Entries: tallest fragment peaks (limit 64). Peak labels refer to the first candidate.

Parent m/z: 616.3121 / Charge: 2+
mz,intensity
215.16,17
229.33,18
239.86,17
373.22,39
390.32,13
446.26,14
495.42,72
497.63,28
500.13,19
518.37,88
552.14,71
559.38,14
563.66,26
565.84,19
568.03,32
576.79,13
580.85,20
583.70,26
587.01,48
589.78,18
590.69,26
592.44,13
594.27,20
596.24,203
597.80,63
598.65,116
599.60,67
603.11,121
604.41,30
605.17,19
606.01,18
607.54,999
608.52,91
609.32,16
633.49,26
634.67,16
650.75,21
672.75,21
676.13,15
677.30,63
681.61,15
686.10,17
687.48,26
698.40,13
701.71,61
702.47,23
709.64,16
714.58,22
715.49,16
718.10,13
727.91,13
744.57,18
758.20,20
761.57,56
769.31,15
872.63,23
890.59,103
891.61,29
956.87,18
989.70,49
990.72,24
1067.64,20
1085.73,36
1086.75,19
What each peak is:
y8++ 495.42
y4 518.37
y9++ 552.14
p-H2O++ 607.54
y5 633.49
b6 714.58
y6 761.57
y7-H2O 872.63
y7 890.59
y7 isotope 891.61
y8 989.70
y8 isotope 990.72
Ranking:
- ELVEQDKNEK [near certain]
Formula: C51H86N14O21 | Matched intensity: 48% | Backbone bonds with an ion: 6 of 9 | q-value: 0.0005 | Stretches of unproven order: K7-K10

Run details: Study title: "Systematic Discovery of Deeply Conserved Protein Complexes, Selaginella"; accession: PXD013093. In terms of species, the sample is from Selaginella moellendorffii. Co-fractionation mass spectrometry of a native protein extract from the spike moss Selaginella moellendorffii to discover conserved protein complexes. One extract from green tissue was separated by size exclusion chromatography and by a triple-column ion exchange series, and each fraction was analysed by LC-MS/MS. Recorded for this sample: run type: fraction series; material: green tissue; extract: native protein extract, size exclusion chromatography; fraction: SEC fraction 23. The digest was prepared with trypsin. Instrument used: Orbitrap Fusion Lumos. Expect fragment mass errors of up to 0.5 m/z.